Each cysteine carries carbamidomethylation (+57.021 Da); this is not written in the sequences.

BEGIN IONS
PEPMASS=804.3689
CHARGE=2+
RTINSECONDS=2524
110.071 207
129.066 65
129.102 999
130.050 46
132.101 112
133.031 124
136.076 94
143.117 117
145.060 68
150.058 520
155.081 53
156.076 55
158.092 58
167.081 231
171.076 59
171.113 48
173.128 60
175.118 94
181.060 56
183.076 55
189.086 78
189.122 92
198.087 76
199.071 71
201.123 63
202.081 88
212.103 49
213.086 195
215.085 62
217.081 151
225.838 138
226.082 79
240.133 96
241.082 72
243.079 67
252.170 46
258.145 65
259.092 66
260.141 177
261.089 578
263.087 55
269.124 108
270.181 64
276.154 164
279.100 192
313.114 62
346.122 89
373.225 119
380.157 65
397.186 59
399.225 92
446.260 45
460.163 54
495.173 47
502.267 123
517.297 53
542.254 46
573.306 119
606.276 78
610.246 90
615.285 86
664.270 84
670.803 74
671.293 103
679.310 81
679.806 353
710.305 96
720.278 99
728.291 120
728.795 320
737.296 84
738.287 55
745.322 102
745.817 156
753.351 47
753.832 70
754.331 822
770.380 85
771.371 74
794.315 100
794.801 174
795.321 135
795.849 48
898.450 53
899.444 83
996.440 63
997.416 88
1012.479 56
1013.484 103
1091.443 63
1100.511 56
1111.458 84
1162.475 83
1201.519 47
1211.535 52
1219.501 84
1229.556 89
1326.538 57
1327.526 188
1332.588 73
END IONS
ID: EAEKSEDSSGAAGLSGL
Estimated confidence: favoured
Measured neutral mass: 1606.723 Da
Annotated peaks: [(132.10, "y1"), (171.11, "y2-H2O"), (183.08, "b2-H2O"), (189.12, "y2"), (258.15, "y3-H2O"), (276.15, "y3"), (446.26, "y5"), (517.30, "y6"), (610.25, "b13^2"), (710.31, "b15^2"), (795.85, "precursor-NH3^2"), (1091.44, "b11"), (1162.48, "b12"), (1219.50, "b13"), (1332.59, "b14")]

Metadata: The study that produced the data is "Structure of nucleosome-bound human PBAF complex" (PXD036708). organism=Homo sapiens. Sample conditions: strain: Expi293F; material: purified recombinant PBAF complex bound to acetylated nucleosome; treatment: DSS cross-linking with ADP-BeF3. Digestion of the proteins employed trypsin. Instrument and fragmentation method: Q Exactive, HCD.